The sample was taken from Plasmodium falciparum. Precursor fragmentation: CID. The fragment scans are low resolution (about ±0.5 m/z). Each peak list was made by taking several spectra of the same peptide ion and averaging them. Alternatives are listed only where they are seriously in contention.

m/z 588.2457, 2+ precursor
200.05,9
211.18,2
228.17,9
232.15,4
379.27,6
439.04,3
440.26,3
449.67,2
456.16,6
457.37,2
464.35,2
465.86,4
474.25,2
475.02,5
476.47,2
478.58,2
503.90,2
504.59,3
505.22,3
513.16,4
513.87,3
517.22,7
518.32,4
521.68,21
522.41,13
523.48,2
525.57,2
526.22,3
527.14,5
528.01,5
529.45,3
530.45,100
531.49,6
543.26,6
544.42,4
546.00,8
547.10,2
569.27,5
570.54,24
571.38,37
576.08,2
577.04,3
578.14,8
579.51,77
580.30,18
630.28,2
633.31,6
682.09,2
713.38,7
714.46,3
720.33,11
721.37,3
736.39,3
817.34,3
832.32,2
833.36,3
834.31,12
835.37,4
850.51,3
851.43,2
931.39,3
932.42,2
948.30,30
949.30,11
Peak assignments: y2 232.15; y3 379.27; y4 546.00; y5 633.31; y6 720.33; y7 834.31; y8 948.30; b2 228.17; b4 456.16; b5 543.26; b6 630.28; y7-H3PO4 736.39; y7-NH3 817.34; y8-H3PO4 850.51; y8-NH3 931.39; y9-H2O++ 522.41; b2-NH3 211.18; b5-NH3 526.22; a2 200.05; p-H2O++ 579.51; y4 isotope 547.10; y6 isotope 721.37; y7 isotope 835.37; y8-NH3 isotope 932.42; y8 isotope 949.30
Proposed peptide: NLNNSSS(ph)FGR (0.90) / NLNNSS(ph)SFGR (0.10)
Formula: C44H71N16O20P; Calculated monoisotopic mass: 1174.4768 Da; Stretches of unproven order: N1-L2, G9-R10